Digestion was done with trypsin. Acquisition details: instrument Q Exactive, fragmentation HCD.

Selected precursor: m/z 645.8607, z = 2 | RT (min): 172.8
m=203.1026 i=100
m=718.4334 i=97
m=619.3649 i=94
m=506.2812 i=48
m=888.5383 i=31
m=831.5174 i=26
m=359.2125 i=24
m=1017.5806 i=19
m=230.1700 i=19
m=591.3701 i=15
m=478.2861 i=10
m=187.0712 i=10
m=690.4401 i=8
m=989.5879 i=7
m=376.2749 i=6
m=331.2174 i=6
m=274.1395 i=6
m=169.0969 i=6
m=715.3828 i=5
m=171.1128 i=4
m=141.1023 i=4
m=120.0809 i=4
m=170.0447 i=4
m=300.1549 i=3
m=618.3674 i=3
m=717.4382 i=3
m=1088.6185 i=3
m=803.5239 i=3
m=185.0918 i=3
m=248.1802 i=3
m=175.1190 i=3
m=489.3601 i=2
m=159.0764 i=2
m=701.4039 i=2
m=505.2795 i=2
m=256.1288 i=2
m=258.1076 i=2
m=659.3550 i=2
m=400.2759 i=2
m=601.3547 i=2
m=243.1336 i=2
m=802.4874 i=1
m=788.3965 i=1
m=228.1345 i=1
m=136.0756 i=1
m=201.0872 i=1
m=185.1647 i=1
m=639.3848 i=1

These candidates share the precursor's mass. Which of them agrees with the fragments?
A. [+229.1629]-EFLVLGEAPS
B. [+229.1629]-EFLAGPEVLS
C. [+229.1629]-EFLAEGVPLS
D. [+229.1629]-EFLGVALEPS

Result: A, [+229.1629]-EFLVLGEAPS. Compare the matched b and y ions: 10 for A, 3 for B, 3 for C and 5 for D.

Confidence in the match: 99%
Assignments:
203.1026 y2
274.1395 y3
359.2125 b1
506.2812 b2
619.3649 b3
718.4334 b4
831.5174 b5
888.5383 b6
1017.5806 b7
1088.6185 b8
185.0918 y2-H2O
256.1288 y3-H2O
601.3547 b3-H2O
331.2174 a1
478.2861 a2
591.3701 a3
690.4401 a4
803.5239 a5
989.5879 a7
141.1023 int AP-CO
159.0764 int GE-CO
169.0969 int AP
171.1128 int LG
187.0712 int GE
201.0872 int EA
258.1076 int GEA
300.1549 int LGE
120.0809 immonium F
230.1700 cleaved tag